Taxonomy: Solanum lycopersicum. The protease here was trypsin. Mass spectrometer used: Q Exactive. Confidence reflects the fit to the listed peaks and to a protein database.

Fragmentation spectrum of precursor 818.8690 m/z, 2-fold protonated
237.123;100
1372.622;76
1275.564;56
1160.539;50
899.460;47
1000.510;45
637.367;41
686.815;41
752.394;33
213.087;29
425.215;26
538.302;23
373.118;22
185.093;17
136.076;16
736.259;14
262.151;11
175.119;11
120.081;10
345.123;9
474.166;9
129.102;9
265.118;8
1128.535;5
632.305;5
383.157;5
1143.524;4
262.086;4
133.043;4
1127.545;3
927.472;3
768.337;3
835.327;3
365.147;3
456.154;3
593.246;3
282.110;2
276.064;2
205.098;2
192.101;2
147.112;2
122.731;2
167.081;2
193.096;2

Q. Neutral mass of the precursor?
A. Multiplying (m/z − 1.00728) by 2 gives a neutral mass of 1635.723 Da.

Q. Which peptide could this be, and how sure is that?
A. TYPDC(+57.02)TFDVIYSR - 99%

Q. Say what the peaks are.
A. 175.119: y1, 262.151: y2, 425.215: y3, 538.302: y4, 637.367: y5, 752.394: y6, 899.460: y7, 1000.510: y8, 1160.539: y9, 1275.564: y10, 1372.622: y11, 686.815: y11++, 265.118: b2, 1143.524: y9-NH3, 237.123: a2, 185.093: internal PD-CO, 213.087: internal PD, 262.086: internal C(+57.02)T, 276.064: internal DC(+57.02), 373.118: internal PDC(+57.02), 474.166: internal PDC(+57.02)T, 736.259: internal PDC(+57.02)TFD, 120.081: imm. F, 133.043: imm. C(cam), 136.076: imm. Y

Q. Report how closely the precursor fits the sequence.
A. Error in ppm: -0.3 (calculated m/z 818.8692).